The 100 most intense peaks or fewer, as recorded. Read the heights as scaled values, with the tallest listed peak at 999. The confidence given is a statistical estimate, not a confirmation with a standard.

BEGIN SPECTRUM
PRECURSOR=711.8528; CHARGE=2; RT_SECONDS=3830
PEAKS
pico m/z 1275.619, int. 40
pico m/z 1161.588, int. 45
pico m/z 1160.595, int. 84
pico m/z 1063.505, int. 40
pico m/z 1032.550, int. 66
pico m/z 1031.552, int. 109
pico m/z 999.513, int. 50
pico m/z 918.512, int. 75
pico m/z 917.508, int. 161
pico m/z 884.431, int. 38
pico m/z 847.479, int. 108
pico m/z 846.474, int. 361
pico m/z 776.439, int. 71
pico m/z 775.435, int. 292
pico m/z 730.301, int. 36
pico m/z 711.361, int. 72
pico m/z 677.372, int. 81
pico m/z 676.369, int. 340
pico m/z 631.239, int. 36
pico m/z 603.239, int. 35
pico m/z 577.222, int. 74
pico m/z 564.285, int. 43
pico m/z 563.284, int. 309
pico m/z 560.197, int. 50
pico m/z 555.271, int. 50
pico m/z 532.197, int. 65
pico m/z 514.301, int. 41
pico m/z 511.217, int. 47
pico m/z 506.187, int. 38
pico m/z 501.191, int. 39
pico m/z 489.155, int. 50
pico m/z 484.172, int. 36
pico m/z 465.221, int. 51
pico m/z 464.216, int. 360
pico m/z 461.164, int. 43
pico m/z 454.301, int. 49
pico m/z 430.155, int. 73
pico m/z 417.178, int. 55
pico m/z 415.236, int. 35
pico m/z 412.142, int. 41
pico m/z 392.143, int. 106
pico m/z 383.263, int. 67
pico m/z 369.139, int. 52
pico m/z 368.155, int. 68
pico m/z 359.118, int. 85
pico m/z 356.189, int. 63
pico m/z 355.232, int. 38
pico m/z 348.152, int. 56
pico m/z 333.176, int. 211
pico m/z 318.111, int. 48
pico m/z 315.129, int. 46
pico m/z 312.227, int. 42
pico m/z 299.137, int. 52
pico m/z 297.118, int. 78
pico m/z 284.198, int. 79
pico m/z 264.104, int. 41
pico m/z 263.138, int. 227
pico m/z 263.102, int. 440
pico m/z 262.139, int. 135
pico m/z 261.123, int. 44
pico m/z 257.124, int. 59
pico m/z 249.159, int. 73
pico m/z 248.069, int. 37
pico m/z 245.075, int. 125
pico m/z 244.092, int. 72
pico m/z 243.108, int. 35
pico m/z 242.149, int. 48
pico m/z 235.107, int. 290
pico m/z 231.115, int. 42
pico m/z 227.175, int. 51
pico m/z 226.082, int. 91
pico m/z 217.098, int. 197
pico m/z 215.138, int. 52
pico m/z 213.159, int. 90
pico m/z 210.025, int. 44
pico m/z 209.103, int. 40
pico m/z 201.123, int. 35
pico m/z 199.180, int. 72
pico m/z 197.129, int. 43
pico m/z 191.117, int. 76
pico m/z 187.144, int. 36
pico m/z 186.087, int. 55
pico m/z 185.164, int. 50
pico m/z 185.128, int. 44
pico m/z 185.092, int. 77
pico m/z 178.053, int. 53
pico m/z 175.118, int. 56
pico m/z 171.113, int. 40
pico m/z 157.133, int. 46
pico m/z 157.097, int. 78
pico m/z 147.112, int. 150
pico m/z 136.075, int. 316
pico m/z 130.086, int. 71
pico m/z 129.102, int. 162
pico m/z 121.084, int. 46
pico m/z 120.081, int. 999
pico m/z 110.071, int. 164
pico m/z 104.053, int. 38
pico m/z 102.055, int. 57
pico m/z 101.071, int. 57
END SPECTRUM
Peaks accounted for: y1 = 147.112 | y2 = 262.139 | y3 = 333.176 | y4 = 464.216 | y5 = 563.284 | y6 = 676.369 | y7 = 775.435 | y8 = 846.474 | y9 = 917.508 | y10 = 1031.552 | y11 = 1160.595 | y12 = 1275.619 | b2 = 263.102 | b3 = 392.143 | b4 = 506.187 | b5 = 577.222 | y1-H2O = 129.102 | y1-NH3 = 130.086 | b4-NH3 = 489.155 | b5-NH3 = 560.197 | b6-NH3 = 631.239 | b7-NH3 = 730.301 | a2 = 235.107 | int. AV = 171.113 | int. VI-CO = 185.164 | int. NA = 186.087 | int. VI = 213.159 | int. EN-H2O = 226.082 | int. VM = 231.115 | int. AAV = 242.149 | int. EN = 244.092 | int. DE = 245.075 | int. NAA = 257.124 | int. AVI = 284.198 | int. ENA-H2O = 297.118 | int. VIV = 312.227 | int. ENA = 315.129 | int. MAD = 318.111 | int. AAVI = 355.232 | int. NAAV = 356.189 | int. DEN = 359.118 | int. AVIV = 383.263 | int. IVMA = 415.236 | int. VMAD = 417.178 | int. DENA = 430.155 | Imm-E = 102.055 | Imm-M = 104.053 | Imm-F = 120.081 | Imm-F M+1 = 121.084 | b2 M+1 = 264.104 | y4 M+1 = 465.221 | y5 M+1 = 564.285 | y6 M+1 = 677.372 | y7 M+1 = 776.439 | y8 M+1 = 847.479 | y9 M+1 = 918.512 | y10 M+1 = 1032.550
Top candidate: FDENAAVIVMADK [99%]
Modifications: none | Precursor error: +3.5 ppm | Share of listed intensity explained: 71% | Observed mass: 1421.691 Da

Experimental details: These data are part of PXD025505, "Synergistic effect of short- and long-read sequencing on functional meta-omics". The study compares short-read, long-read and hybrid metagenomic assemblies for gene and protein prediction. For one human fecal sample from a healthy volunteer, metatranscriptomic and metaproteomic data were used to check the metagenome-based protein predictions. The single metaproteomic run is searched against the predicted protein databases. The sample: organism: human gut metagenome; material: feces; clinical group: healthy; extract: protein fraction from sequential DNA/RNA/protein extraction, in-gel tryptic digest. Digested with trypsin. Analysis was carried out on Q Exactive HF.